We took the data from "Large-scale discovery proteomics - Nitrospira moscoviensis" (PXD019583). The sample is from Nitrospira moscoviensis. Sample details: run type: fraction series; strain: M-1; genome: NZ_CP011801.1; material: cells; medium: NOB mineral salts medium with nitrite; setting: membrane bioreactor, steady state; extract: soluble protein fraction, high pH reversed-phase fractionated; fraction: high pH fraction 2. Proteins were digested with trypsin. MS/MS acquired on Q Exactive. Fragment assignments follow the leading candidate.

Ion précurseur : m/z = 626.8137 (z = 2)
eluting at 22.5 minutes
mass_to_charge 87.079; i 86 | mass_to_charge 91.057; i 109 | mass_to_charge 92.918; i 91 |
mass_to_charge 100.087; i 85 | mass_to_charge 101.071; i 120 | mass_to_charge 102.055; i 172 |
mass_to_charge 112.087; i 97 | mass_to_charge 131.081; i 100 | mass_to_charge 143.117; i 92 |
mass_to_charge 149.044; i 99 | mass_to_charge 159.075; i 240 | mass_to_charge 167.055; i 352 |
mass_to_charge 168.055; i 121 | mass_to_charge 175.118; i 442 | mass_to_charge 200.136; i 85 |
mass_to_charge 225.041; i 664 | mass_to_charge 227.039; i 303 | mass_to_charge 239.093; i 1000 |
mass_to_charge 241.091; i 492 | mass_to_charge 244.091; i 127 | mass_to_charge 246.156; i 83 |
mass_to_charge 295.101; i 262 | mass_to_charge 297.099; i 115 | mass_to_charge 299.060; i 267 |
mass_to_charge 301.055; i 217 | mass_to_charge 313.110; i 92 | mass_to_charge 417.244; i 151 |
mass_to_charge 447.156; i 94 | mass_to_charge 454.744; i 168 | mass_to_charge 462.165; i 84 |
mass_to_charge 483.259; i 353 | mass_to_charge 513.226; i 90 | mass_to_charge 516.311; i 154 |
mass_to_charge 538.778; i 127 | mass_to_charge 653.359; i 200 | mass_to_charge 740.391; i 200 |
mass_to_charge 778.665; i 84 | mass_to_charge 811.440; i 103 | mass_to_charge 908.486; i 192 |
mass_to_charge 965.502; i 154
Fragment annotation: y1 = 175.118, y3 = 417.244, y4 = 516.311, y6 = 740.391, y7 = 811.440, y8 = 908.486, y8^2 = 454.744, y9 = 965.502, y9^2 = 483.259, b2 = 159.075, b6 = 513.226, y10-H2O^2 = 538.778, a2 = 131.081, int(GEG) = 244.091, imm(E) = 102.055, imm(R-NH3) = 112.087
Likeliest peptide: TGEGPASHVLER
Confidence: near certain, 99%
Modifications: none | Calculated mass: 1251.6208 Da | Error: -6.3 ppm | Intensity explained: 36% | Cleavages seen: 8 of 11 | Observed mass: 1251.613 Da